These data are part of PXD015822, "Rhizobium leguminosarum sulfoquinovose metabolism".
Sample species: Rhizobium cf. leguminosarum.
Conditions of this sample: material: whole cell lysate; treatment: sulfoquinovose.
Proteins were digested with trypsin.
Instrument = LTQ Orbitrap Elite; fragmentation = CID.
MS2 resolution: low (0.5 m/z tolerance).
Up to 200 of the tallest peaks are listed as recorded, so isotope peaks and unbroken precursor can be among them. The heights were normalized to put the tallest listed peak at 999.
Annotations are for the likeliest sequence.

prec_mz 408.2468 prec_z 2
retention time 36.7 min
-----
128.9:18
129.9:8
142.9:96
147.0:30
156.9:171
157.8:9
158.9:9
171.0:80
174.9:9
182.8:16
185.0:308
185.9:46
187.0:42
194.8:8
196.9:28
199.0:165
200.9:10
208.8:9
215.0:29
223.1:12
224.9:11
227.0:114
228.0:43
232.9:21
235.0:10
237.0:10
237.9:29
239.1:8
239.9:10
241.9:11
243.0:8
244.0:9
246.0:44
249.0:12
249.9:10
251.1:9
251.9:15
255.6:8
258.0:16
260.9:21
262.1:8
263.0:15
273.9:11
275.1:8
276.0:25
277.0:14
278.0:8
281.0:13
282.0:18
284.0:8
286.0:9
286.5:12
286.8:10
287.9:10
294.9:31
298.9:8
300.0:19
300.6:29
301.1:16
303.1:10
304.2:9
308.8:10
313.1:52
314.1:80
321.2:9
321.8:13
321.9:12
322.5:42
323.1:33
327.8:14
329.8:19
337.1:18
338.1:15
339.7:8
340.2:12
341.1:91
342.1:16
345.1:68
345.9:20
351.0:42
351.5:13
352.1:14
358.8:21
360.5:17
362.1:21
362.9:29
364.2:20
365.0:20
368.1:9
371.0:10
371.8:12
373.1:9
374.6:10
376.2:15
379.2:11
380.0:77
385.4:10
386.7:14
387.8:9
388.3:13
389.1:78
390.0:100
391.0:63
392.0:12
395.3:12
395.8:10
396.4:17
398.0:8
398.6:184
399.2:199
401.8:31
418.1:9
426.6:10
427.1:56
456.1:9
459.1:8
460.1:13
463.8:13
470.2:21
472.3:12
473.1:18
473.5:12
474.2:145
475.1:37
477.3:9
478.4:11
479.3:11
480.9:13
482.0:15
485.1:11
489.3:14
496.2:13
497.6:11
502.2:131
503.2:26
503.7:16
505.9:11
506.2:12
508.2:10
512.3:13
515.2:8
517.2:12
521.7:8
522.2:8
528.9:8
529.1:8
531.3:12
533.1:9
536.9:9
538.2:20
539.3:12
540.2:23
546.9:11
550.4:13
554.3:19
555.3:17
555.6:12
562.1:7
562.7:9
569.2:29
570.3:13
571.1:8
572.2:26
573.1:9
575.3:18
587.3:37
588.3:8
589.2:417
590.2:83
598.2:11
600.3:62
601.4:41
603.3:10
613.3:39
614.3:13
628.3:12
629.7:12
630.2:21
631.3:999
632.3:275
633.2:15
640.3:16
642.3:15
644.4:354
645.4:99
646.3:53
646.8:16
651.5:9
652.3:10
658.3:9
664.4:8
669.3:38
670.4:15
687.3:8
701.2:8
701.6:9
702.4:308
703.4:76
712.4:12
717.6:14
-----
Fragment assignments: y1 = 147.0 | y2 = 276.0 | y3 = 389.1 | y4 = 502.2 | y5 = 631.3 | y6 = 702.4 | b2 = 185.0 | b3 = 314.1 | b4 = 427.1 | b5 = 540.2 | b6 = 669.3 | y5-18 = 613.3 | a2 = 156.9 | y4 iso1 = 503.2 | y5-18 iso1 = 614.3 | y5 iso1 = 632.3 | b6 iso1 = 670.4 | y6 iso1 = 703.4
Likeliest peptide: LAELIEK 60% or LAELLEK 25%